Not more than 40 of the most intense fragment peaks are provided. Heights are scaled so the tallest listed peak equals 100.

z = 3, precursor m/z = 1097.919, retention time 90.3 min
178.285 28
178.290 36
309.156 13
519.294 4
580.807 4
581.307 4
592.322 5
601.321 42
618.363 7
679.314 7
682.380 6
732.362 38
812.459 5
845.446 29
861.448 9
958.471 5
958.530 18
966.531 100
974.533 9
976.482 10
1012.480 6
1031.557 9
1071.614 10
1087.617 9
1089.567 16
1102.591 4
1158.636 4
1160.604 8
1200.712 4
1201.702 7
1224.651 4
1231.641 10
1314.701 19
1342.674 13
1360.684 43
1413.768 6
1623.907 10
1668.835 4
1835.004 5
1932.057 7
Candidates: {"FIGMTEPSIIAAEPPNPLVNELIIMPDIEK": "99%"}
Chemical formula: C150H243N33O45S2
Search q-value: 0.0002
Organism: Escherichia coli
Observed mass: 3290.735 Da
Labelled peaks:
178.285 28 ?
178.290 36 ?
309.156 13 PPN internal
519.294 4 PPNPL internal
580.807 4 ?
581.307 4 ?
592.322 5 y10-NH3 2+
601.321 42 y5
618.363 7 PPNPLV internal
679.314 7 b6
682.380 6 ?
732.362 38 y6
812.459 5 y14 2+
845.446 29 y7
861.448 9 ?
958.471 5 b9-H2O
958.530 18 y8
966.531 100 y17 2+
974.533 9 ?
976.482 10 b9
1012.480 6 ?
1031.557 9 ?
1071.614 10 y9
1087.617 9 ?
1089.567 16 b10
1102.591 4 ?
1158.636 4 y21 2+
1160.604 8 b11
1200.712 4 ?
1201.702 7 ?
1224.651 4 ?
1231.641 10 b12
1314.701 19 y11
1342.674 13 b13-H2O
1360.684 43 b13
1413.768 6 y12
1623.907 10 y14
1668.835 4 b16
1835.004 5 y16
1932.057 7 y17

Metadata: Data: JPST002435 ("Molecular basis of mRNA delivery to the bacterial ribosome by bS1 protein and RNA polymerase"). The biological source of the sample is Escherichia coli. Sample conditions: fraction: peptide SEC fraction 6. Protein digestion was performed with trypsin. MS/MS on Orbitrap Fusion Lumos, fragmentation by HCD.